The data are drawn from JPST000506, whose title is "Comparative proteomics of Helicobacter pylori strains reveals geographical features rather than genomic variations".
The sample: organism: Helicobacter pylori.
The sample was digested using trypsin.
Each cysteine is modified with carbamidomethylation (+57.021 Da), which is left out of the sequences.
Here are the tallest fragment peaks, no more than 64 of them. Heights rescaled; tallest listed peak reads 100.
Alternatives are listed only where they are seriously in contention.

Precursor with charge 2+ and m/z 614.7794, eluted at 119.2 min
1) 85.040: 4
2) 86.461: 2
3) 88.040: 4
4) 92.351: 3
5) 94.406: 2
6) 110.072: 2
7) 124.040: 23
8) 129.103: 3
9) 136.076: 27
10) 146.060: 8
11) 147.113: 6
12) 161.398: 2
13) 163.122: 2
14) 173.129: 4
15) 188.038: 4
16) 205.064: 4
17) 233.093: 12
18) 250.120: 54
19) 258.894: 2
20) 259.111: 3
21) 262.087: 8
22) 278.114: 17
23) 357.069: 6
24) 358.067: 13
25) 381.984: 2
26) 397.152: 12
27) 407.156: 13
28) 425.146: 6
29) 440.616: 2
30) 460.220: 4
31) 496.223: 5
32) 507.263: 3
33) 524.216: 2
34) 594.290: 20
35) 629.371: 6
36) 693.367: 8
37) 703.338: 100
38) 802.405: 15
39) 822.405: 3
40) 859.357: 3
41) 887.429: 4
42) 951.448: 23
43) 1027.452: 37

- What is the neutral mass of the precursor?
  1227.544 Da = 2 × (m/z − 1.00728).

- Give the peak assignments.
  {"y1-H2O": 129.103, "immonium Y": 136.076, "y1": 147.113, "a2": 250.120, "b2": 278.114, "b3": 407.156, "y5": 507.263, "y6": 594.290, "y7": 693.367, "y8": 822.405, "y9": 951.448}

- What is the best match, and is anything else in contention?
  - NYEEVSGM(+15.99)GVK | 0.99
Likely also present: GM(+15.99)GYVPSENTR/2 at m/z 613.78, with b2 205.064, b3 262.087, b5 524.216, y6 703.338, y7 802.405